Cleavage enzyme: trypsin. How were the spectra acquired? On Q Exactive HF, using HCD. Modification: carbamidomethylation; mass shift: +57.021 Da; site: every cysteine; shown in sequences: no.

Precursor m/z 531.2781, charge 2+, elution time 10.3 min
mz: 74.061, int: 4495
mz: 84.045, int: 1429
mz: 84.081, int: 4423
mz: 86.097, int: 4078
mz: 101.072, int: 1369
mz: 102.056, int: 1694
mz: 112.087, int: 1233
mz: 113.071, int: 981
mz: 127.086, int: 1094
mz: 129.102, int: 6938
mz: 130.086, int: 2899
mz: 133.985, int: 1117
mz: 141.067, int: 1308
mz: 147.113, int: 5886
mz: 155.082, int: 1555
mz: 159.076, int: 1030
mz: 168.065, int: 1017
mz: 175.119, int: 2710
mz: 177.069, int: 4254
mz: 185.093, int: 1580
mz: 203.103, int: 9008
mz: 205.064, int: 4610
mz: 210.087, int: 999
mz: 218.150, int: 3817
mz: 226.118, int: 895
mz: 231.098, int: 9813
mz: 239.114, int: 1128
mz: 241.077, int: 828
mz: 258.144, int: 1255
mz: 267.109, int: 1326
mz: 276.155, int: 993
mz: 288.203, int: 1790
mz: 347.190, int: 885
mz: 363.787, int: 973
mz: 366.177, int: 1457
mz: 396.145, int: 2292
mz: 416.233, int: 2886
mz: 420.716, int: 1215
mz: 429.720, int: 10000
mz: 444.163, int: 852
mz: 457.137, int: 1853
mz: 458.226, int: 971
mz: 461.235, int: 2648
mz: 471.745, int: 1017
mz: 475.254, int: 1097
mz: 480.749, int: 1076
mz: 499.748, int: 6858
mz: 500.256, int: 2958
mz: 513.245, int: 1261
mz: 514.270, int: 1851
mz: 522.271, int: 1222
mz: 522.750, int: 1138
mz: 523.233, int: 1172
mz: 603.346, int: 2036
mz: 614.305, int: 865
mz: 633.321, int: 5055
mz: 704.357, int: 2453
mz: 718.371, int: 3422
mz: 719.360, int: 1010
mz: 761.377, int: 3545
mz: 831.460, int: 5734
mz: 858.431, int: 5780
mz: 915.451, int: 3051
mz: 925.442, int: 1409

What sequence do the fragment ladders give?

Precursor record: m/z 531.2781 | charge 2+ | neutral mass 1060.542 Da.

y series, read from the C-terminus, starting from water plus a proton (19.018):
y1 147.113: +128.095 = K
y2 218.150: +71.037 = A
y3 347.190: +129.040 = E
y4 475.254: +128.064 = Q
y5 603.346: +128.092 = K
y6 718.371: +115.025 = D
y7 831.460: +113.089 = L/I
Whole peptide (MH+) minus the last y ion: 230.09 = a gap that may be E + T, or M + V (this step gives no order)

b series, read from the N-terminus, beginning at a proton (1.007):
b2 231.098: +230.091 = a gap that may be E + T, or M + V (this step gives no order)
b(n) 915.451: +684.353 = a gap, left open
Mass difference, last b ion to MH+ minus H2O: 128.09 = K

These steps get as far as [gap 230.091]LDKQEAK, leaving the gaps open. I and L are not distinguished.

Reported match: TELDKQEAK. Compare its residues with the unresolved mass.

230.091 Da is TE, whose residues add up to 230.090.
Whole peptide: calculated 1060.540 Da, measured 1060.542.

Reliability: 99%
Ions assigned:
74.06 → a1
84.05 → immonium E-H2O
84.08 → immonium K-NH3
86.10 → immonium L/I
101.07 → immonium Q
102.06 → immonium E
129.10 → y1-H2O
130.09 → y1-NH3
147.11 → y1
203.10 → a2
218.15 → y2
231.10 → b2
347.19 → y3
416.23 → y7^2+
458.23 → b8^2+
471.75 → y8-H2O^2+
475.25 → y4
480.75 → y8^2+
522.27 → parent-H2O^2+
603.35 → y5
718.37 → y6
831.46 → y7
915.45 → b8
Probable second peptide in the scan: M(ox)GPGATAGGAEK, charge 2, m/z 531.75; its peaks: b2 205.06, y2 276.16, y5 461.24, y7 633.32, y8 704.36, y9 761.38, y10 858.43